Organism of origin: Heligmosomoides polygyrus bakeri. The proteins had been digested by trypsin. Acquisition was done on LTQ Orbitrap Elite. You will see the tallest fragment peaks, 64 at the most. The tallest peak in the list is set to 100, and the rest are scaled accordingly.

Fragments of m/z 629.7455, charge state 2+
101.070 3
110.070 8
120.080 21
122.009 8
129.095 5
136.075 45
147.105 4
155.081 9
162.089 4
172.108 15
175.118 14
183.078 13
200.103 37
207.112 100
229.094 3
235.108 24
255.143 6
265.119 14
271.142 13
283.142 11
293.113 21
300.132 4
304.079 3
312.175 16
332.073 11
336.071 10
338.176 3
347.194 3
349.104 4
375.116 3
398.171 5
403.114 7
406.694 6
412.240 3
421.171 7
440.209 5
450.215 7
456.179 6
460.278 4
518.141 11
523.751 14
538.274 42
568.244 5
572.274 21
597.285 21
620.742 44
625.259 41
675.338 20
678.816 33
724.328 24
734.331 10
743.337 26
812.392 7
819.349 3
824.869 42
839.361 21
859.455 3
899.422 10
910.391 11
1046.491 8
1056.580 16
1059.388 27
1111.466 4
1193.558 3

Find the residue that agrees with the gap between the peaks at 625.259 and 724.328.
The spacing comes out at 99.069. That corresponds to valine (V), residue mass 99.068.

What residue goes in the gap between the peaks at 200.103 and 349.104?
They sit 149.001 apart, and that matches cysteine (C) with methylthio (MMTS) blocking (residue mass 148.997).

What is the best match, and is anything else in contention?
QAC(mmts)ADVGFC(mmts)PR
Chance of being right: 0.99
Other contenders: -

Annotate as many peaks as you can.
a1 at 101.070, immonium F at 120.080, a2 at 172.108, y1 at 175.118, b2-NH3 at 183.078, b2 at 200.103, y2-NH3 at 255.143, b3-NH3 at 332.073, internal-C(mmts)AD at 336.071, b3 at 349.104, b4-NH3 at 403.114, y3 at 421.171, b5-NH3 at 518.141, y4 at 568.244, prec-H2O++ at 620.742, y5 at 625.259, y6 at 724.328, y7 at 839.361, y8 at 910.391, y9 at 1059.388

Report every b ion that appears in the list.
b2 and b3.

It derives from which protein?
Saposin B-type domain-containing protein (HPBE_LOCUS27080, A0A183GWL0), residues 72 to 82.

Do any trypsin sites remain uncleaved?
No, none.

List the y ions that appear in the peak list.
y1, y3, y4, y5, y6, y7, y8 and y9.